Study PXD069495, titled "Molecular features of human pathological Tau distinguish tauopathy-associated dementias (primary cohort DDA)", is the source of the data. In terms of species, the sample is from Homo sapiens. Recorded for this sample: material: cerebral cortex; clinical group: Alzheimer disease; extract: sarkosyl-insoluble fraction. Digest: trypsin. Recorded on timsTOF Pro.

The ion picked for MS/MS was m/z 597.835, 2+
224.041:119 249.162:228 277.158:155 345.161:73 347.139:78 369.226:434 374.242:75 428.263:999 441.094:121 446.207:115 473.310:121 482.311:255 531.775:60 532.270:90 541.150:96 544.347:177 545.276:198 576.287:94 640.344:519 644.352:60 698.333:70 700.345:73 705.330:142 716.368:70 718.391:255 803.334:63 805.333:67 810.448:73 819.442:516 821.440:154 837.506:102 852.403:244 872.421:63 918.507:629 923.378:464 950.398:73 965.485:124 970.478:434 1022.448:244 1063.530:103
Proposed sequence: YIVTC(+71.04)AVVQK
Posterior probability: 0.99
Mods: propionamide on C5 | Chemical formula: C54H91N13O15S | Calculated monoisotopic mass: 1193.6478 Da | Backbone bonds with an ion: 6 of 9 | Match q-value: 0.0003 | Species: Homo sapiens | Order not fixed by the main ion series: Y1-I2, V8-K10
Ion assignments:
249.162	a2
277.158	b2
345.161	int C(+71.04)AV
347.139	int TC(+71.04)A
374.242	y3
446.207	int VTC(+71.04)A
473.310	y4
544.347	y5
718.391	y6
819.442	y7
918.507	y8
Likely interfering peptide: MPLFEHYTR (2+, m/z 597.30): y4 576.287, y5 705.330, y6 852.403, y7 965.485